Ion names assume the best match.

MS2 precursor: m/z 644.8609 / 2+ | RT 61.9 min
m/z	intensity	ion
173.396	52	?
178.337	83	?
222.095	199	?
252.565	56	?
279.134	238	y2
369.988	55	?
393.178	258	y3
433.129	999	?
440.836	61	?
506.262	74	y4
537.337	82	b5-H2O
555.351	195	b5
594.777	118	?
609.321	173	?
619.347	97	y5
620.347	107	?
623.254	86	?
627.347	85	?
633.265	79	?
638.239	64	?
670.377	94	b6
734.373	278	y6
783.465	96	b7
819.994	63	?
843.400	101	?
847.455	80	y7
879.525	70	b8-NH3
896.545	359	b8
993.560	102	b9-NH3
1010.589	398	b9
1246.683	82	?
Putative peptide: TLNLIDILNPY
Probability correct: 0.99
Share of listed intensity explained: 50%; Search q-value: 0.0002; Source protein: DEAD-box ATP-dependent RNA helicase CshB (cshB, A0A6G4Q2H8); Location: 234-244; Cleavage: one end was not made by the enzyme

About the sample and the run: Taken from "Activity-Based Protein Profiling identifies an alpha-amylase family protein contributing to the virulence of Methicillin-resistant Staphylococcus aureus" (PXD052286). Sampled organism(s): Staphylococcus aureus. The sample: strain: USA300 JE2; material: cells; medium: tryptic soy agar with 100 mM MgCl2; time: 24 h growth; extract: streptavidin enrichment of probe-labelled proteins. enzyme=trypsin. Mass spectrometer: LTQ Orbitrap. Fragmentation method: CID.